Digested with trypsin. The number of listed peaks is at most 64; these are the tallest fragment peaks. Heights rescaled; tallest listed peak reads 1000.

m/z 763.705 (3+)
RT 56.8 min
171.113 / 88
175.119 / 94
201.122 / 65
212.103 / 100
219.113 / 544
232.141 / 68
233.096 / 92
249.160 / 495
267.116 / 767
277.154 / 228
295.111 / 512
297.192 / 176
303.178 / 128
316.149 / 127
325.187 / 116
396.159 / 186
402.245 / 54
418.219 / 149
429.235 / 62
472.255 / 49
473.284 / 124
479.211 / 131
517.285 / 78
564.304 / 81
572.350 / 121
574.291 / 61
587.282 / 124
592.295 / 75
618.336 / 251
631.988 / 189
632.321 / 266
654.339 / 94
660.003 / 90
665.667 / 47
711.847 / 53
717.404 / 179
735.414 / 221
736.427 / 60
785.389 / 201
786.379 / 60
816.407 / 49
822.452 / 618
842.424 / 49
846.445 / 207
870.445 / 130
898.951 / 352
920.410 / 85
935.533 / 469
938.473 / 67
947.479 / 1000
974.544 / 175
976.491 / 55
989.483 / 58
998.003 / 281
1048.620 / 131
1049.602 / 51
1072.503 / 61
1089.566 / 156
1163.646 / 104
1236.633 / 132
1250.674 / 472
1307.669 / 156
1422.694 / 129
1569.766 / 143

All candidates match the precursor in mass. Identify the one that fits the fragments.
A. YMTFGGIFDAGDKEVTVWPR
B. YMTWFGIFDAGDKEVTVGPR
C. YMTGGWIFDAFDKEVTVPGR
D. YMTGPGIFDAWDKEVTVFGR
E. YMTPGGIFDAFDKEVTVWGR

Choose E, YMTPGGIFDAFDKEVTVWGR. Matching the b and y ions to the spectrum gives 5 for A, 5 for B, 6 for C, 15 for D and 22 for E.

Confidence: very strong, 99%
Fragment assignments: int GI 171.11; y1 175.12; int VT 201.12; int PGG 212.10; int AF 219.11; y2 232.14; int MT 233.10; a2 267.12; b2 295.11; int PGGI 325.19; b3 396.16; y3 418.22; int EVTV 429.24; int PGGIF 472.26; y4 517.29; int PGGIFD 587.28; y5 618.34; y17^3 631.99; y17^3 iso1 632.32; y11^2 654.34; y18^3 665.67; y12^2 711.85; y6 717.40; y13^2 785.39; y7 846.45; y15^2 870.45; y16^2 898.95; y17-18^2 938.47; y17^2 947.48; y8 974.54; y18-17^2 989.48; y18^2 998.00; y9 1089.57; y10 1236.63; y11 1307.67; y12 1422.69; y13 1569.77